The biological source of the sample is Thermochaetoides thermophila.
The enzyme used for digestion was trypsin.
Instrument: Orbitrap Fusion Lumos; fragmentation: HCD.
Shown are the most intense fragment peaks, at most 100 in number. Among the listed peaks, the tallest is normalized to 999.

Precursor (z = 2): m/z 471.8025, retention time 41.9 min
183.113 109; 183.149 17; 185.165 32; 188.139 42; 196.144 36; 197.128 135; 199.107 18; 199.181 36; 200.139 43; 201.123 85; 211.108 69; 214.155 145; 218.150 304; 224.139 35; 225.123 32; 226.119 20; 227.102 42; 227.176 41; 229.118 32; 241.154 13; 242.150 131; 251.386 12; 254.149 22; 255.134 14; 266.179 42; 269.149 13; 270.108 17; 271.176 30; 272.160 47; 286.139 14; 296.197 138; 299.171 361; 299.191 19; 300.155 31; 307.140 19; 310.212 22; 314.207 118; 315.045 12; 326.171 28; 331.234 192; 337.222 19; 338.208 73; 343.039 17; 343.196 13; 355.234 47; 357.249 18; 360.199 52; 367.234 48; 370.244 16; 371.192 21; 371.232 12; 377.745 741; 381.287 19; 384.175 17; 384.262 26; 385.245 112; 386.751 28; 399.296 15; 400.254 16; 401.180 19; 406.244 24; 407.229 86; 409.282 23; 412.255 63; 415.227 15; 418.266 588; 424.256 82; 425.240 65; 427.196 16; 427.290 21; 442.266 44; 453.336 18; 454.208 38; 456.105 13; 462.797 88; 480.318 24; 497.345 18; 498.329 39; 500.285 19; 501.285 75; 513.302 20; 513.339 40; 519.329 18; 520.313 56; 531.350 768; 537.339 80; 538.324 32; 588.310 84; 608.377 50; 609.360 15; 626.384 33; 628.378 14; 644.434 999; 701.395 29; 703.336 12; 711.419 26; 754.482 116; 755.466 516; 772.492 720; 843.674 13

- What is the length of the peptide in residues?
  Peptide length = 9 residues.

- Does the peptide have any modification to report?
  No, there is none to report.

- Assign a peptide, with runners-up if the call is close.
  GLQILSLAK
Chance of being right: 0.99

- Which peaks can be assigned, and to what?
  199.181 internal IL-CO | 201.123 y2-NH3 | 214.155 internal LQ-CO | 218.150 y2 | 227.176 internal IL | 242.150 internal LQ | 254.149 internal SLA-H2O | 266.179 y5++ | 271.176 a3 | 272.160 internal SLA | 299.171 b3 | 314.207 y3-NH3 | 331.234 y3 | 355.234 internal LQI | 377.745 y7-H2O++ | 384.262 a4 | 385.245 internal LSLA | 386.751 y7++ | 400.254 y4-H2O | 412.255 b4 | 418.266 y4 | 427.290 internal ILSL | 442.266 internal QILS | 462.797 precursor-H2O++ | 513.339 y5-H2O | 531.350 y5 | 644.434 y6 | 754.482 y7-H2O | 755.466 y7-NH3 | 772.492 y7
Another precursor seems to contribute: KAAVMPLLDLGQR, 3+, precursor 471.27. Ions: 200.139 b2 | 360.199 y3 | 370.244 b4 | 501.285 b5 | 588.310 y5 | 701.395 y6 | 711.419 b7